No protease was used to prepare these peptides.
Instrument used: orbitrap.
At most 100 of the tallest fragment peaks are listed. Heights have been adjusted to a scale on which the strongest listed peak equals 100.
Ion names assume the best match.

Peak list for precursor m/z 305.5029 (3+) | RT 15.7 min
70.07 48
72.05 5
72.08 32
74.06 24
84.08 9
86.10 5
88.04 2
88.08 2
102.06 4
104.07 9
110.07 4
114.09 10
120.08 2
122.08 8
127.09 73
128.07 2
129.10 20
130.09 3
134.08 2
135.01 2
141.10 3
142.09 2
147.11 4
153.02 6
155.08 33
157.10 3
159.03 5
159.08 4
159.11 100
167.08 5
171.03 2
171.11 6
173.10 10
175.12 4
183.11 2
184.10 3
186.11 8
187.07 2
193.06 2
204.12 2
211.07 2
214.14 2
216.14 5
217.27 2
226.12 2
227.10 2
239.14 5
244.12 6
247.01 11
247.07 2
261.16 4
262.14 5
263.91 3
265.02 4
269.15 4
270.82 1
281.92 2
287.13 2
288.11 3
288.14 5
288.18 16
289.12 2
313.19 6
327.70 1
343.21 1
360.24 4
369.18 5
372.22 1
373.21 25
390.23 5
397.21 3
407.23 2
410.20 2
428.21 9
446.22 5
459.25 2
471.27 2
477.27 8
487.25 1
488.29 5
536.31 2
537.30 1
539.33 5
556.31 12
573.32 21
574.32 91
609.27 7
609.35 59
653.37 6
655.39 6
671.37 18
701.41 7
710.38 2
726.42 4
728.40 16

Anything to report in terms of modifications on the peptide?
No, none to report.

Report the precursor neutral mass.
913.487 Da. Working: subtract the proton mass 1.00728 from the m/z, then multiply by 3.

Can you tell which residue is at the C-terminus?
Lysine (K).

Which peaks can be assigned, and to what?
70.07: Imm-P | 72.08: Imm-V | 74.06: y1++ | 84.08: Imm-K-NH3 | 88.04: Imm-D | 127.09: int(GP-CO) | 129.10: y1-H2O | 130.09: y1-NH3 | 147.11: y1 | 155.08: int(GP) | 157.10: int(VG) | 159.11: a2 | 216.14: a3 | 226.12: b3-H2O | 239.14: y4++ | 262.14: y2 | 313.19: int(PSK) | 372.22: y3-H2O | 373.21: y3-NH3 | 390.23: y3 | 428.21: int(PSKD) | 459.25: y4-H2O | 477.27: y4 | 556.31: y5-H2O | 574.32: y5 | 653.37: b7 | 671.37: y6 | 710.38: y7-H2O | 728.40: y7

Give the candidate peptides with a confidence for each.
SVGPPSKDK [99%]

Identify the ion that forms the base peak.
The identity of the m/z 159.11 peak is a2: the first 2 residues (SV), charge 1+, minus CO.

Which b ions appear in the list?
b7.

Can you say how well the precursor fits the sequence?
The deviation from the calculated m/z of 305.5029 is 0.0 ppm.